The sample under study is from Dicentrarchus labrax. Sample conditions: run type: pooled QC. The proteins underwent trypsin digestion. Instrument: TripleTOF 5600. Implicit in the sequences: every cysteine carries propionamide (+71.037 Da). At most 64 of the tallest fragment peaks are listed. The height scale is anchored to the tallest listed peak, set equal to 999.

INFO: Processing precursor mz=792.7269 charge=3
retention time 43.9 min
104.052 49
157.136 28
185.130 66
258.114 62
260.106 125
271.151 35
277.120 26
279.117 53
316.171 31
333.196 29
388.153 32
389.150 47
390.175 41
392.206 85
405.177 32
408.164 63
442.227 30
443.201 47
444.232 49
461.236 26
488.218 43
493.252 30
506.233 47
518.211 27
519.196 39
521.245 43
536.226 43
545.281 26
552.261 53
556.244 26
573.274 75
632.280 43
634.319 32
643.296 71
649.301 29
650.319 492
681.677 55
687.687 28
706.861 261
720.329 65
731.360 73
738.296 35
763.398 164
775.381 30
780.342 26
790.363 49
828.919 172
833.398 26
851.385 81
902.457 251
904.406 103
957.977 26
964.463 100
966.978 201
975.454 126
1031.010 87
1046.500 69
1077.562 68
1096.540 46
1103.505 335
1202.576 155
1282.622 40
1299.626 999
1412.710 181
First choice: LAMQEFMILPVGAANFHEAMR
P(correct): 99%
PTMs: none
Error: +0.0 ppm
Backbone bonds with an ion: 16 of 20
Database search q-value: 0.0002
Observed mass: 2375.159 Da
Stretches of unproven order: L1-A2, E18-R21
Fragment matches: 104.052: imm(M); 157.136: a2; 185.130: b2; 260.106: int(MQ); 277.120: int(EF); 279.117: int(FM); 316.171: b3; 389.150: int(MQE); 405.177: int(QEF); 444.232: b4; 488.218: y8²⁺; 506.233: y4; 521.245: int(EFMI); 552.261: y10²⁺; 556.244: b5-NH3; 573.274: b5; 643.296: y5; 650.319: y12²⁺; 706.861: y13²⁺; 720.329: b6; 763.398: y14²⁺; 790.363: y6; 828.919: y15²⁺; 851.385: b7; 902.457: y16²⁺; 904.406: y7; 957.977: y17-H2O²⁺; 964.463: b8; 966.978: y17²⁺; 975.454: y8; 1031.010: y18²⁺; 1046.500: y9; 1077.562: b9; 1096.540: y19²⁺; 1103.505: y10; 1202.576: y11; 1282.622: y12-NH3; 1299.626: y12; 1412.710: y13